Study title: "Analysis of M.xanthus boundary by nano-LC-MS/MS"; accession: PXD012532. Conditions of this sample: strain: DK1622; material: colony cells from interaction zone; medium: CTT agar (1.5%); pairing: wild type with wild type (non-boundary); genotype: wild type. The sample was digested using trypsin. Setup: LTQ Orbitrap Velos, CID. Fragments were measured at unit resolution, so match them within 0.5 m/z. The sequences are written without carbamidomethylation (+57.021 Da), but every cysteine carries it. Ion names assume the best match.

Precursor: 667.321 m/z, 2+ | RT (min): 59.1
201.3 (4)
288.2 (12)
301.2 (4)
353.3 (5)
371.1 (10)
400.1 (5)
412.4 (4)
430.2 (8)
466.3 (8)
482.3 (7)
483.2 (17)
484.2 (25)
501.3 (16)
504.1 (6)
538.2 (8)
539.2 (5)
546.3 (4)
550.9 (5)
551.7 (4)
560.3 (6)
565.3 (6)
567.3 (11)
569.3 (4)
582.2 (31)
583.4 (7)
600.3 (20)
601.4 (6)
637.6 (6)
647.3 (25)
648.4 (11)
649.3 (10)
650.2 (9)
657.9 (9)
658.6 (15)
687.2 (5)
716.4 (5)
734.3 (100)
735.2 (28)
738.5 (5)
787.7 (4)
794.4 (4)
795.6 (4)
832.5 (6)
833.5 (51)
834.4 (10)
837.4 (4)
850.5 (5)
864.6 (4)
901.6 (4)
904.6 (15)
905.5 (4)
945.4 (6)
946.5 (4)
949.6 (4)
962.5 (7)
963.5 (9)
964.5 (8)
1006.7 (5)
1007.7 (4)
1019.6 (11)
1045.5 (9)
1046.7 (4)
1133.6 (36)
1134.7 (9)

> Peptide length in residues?
It contains 12 residues.

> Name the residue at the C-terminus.
Histidine (H).

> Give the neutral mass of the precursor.
1332.627 Da, i.e. (m/z − 1.00728) × 2.

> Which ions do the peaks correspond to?
- 371.1: y3
- 647.3: y5
- 734.3: y6
- 833.5: y7
- 904.6: y8
- 1019.6: y9
- 1133.6: y10
- 567.3: y10++
- 201.3: b2
- 430.2: b4
- 501.3: b5
- 600.3: b6
- 687.2: b7
- 850.5: b8
- 963.5: b9
- 353.3: y3-H2O
- 466.3: y4-H2O
- 716.4: y6-H2O
- 483.2: b5-H2O
- 582.2: b6-H2O
- 832.5: b8-H2O
- 945.4: b9-H2O
- 484.2: y4 or b5-NH3
- 658.6: parent-H2O++
- 601.4: b6 isotope
- 648.4: y5 isotope
- 735.2: y6 isotope
- 834.4: y7 isotope
- 905.5: y8 isotope
- 1134.7: y10 isotope

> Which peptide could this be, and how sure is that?
TVNDAVSYINTH 0.99

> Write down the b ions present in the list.
b2, b4, b5, b6, b7, b8 and b9.

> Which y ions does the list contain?
y3, y5, y6, y7, y8, y9 and y10.